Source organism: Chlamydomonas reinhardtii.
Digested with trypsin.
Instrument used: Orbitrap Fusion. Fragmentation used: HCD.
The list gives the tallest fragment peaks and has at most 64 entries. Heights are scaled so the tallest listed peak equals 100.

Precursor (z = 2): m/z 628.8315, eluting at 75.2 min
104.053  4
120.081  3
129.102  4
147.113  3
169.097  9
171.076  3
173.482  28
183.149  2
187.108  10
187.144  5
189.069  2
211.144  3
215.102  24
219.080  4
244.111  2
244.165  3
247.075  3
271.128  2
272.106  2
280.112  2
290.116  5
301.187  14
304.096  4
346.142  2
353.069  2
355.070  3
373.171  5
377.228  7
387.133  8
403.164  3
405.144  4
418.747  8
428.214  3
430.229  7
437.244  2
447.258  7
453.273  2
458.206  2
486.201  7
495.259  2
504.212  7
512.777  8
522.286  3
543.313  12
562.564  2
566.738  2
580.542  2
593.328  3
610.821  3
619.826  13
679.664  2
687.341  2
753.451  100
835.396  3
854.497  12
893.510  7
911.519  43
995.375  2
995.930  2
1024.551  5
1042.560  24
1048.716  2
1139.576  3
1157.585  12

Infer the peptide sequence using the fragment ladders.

The precursor ion (m/z 628.8315, charge 2+) has a neutral mass of 1255.648 Da.

Reading from the C-terminal end, the y series starts at water plus a proton (19.018):
y1 147.113: +128.095 = K
y2 244.165: +97.052 = P
y3 301.187: +57.022 = G
y4 430.229: +129.042 = E
y5 543.313: +113.084 = L/I
y7 753.451: +210.138 = tentatively L/I + P, order unknown
y8 854.497: +101.046 = T
y9 911.519: +57.022 = G
y10 1042.560: +131.041 = M
y11 1157.585: +115.025 = D
From the last y ion to the intact peptide (MH+): 99.07 = V

b ladder, starting at 1.007 for a proton, read from the N-terminus:
b2 215.102: +214.095 = tentatively D + V, order unknown
b3 346.142: +131.040 = M
b4 403.164: +57.022 = G
b5 504.212: +101.048 = T

Reading, N- to C-terminus: VDMGT<210.138>LEGPK (unresolved stretches are given as masses). I and L are not distinguished.

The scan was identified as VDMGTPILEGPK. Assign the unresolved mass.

210.138: PI, 210.137 by calculation
The peptide's calculated mass is 1255.648 Da.

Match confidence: 99%
Fragment ions: immonium M (104.05), y1-H2O+ (129.10), y1+ (147.11), int PI-CO (183.15), a2+ (187.11), int MG (189.07), int PI (211.14), b2+ (215.10), int DM-CO (219.08), y2+ (244.17), int DM (247.08), int MGT-H2O (272.11), int MGT (290.12), y3+ (301.19), int DMG (304.10), b3+ (346.14), y7++ (377.23), b4+ (403.16), int DMGT (405.14), y8-H2O++ (418.75), y4+ (430.23), y9-H2O++ (447.26), int PILE (453.27), b5-H2O+ (486.20), b5+ (504.21), y10-H2O++ (512.78), y5+ (543.31), precursor-H2O++ (619.83), y7+ (753.45), y8+ (854.50), y9-H2O+ (893.51), y9+ (911.52), y10-H2O+ (1024.55), y10+ (1042.56), y11-H2O+ (1139.58), y11+ (1157.59)